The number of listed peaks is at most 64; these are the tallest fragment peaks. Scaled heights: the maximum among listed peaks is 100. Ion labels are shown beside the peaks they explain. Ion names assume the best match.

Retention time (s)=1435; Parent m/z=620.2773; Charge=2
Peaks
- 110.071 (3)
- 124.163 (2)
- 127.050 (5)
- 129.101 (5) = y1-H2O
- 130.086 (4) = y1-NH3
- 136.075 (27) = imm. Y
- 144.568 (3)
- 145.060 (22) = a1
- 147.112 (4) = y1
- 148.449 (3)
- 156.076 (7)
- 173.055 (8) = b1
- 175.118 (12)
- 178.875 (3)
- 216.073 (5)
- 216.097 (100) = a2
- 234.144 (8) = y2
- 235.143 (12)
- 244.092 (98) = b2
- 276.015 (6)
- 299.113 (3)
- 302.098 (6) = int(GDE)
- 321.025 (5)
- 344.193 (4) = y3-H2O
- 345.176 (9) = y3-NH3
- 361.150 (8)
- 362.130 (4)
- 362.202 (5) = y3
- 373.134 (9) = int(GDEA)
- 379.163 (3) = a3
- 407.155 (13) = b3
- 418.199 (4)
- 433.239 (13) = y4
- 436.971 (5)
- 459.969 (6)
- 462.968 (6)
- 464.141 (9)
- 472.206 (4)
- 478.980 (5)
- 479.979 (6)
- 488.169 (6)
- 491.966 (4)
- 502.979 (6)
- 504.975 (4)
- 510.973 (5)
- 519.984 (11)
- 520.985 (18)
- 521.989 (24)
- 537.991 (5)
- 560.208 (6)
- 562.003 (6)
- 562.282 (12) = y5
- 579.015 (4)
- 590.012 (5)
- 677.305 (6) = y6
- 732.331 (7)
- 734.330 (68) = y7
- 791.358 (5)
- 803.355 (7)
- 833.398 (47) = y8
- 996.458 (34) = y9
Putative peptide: [+57.0215]-DAYVGDEAQSK
Chance of being right: 85%
Modifications: carbamidomethylation on the N-terminus; Calculated mass: 1238.5415 Da; Matched intensity: 67%; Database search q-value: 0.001; Measured neutral mass: 1238.540 Da

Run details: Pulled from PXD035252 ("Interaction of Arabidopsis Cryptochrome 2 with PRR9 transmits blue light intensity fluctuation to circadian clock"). Sample from Arabidopsis thaliana. The study asks how blue light intensity reaches the Arabidopsis circadian clock, showing that CRY2 binds the clock protein PRR9 and limits its phosphorylation. Immunoprecipitation-mass spectrometry of PRR9-GFP from blue-light-exposed transgenic seedlings, in biological replicates, was used to map in vivo PRR9 phosphorylation sites. Experimental condition: genotype: PRR9:PRR9-GFP transgenic; material: seedlings; treatment: blue light 40 µmol m-2 s-1; time: 5 h blue light from ZT0 (ZT5); medium: MS medium with 3% sucrose; extract: GFP-Trap immunoprecipitation of PRR9-GFP, on-bead trypsin digest. Protein cleavage by trypsin. Setup: Orbitrap Fusion Lumos, HCD.